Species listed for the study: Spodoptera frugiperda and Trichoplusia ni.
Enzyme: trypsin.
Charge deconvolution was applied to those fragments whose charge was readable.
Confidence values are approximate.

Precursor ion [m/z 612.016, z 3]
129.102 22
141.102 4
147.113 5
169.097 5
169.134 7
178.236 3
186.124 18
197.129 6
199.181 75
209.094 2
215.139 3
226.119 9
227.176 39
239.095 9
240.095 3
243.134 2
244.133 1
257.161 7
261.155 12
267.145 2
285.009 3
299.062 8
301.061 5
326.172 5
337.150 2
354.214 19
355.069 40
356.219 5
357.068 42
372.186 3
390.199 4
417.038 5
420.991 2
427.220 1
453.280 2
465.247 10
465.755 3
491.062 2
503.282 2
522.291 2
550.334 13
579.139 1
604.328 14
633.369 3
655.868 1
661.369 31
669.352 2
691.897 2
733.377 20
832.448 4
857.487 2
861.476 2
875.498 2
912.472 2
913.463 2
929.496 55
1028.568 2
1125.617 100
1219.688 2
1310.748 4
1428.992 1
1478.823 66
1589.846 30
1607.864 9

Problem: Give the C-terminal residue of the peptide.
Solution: It is lysine (K).

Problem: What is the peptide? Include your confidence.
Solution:
1. LIEPAGKPVPVETLENK | 99%

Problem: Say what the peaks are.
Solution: y1-H2O (129.10); int(PA-CO) (141.10); y1 (147.11); int(PA) (169.10); int(PV-CO) (169.13); int(GK) (186.12); int(PV) (197.13); a2 (199.18); int(TL) (215.14); int(PAG) (226.12); b2 (227.18); int(IE) (243.13); y2-NH3 (244.13); int(AGK) (257.16); y2 (261.16); int(PVE) (326.17); int(PAGK) (354.21); b3 (356.22); y3-H2O (372.19); y3 (390.20); int(PVET) (427.22); b4 (453.28); y8++ (465.25); y4 (503.28); int(PVPVE) (522.29); int(PAGKPV) (550.33); y5 (604.33); y12++ (655.87); y6 (733.38); y7 (832.45); y8-NH3 (912.47); y8 (929.50); y9 (1028.57); y10 (1125.62); y12 (1310.75); y14 (1478.82); y15-H2O (1589.85); y15 (1607.86)